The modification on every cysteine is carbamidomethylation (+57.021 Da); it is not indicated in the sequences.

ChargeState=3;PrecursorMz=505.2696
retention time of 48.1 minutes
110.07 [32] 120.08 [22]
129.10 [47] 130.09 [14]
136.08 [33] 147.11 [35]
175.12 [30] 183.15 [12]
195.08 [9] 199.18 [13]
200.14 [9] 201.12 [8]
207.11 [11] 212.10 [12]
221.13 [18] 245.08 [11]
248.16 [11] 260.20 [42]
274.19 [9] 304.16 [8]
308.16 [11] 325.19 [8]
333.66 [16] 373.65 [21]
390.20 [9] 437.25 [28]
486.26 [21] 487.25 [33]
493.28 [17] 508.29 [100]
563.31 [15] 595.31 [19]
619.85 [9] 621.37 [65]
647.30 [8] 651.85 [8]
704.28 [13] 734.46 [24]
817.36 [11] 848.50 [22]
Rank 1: NPLGM[Oxidation]HNLLAYVR [confident, 99%]
Elemental formula: C67H108N20O18S; Mass error: -0.1 ppm; Intensity explained: 55%; Source protein: Antiviral innate immune response effector IFIT1 (Ifit1, Q64282); Location: 50-62; Neutral mass: 1512.787 Da; Order not shown by the fragments: N1-P2, G4-M5
Interpreted peaks:
y1+	175.12
y2+	274.19
y3+	437.25
y4+	508.29
y5+	621.37
y6+	734.46
y7+	848.50
y8++	493.28
y10++	595.31
y11++	651.85
b2+	212.10
b3+	325.19
b6++	333.66
y10-CH4SO++	563.31
y11-CH4SO++	619.85
b2-NH3+	195.08
b3-NH3+	308.16
imm H	110.07
imm Y	136.08

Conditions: The biological material was derived from Mus musculus. Sample details: strain: T. gondii ME49 expressing GFP and luciferase; material: bone marrow-derived dendritic cells; treatment: Toxoplasma gondii infection; time: 2 h post-infection. The digestion used trypsin. The instrument in this experiment was Q Exactive HF; ions were fragmented by HCD.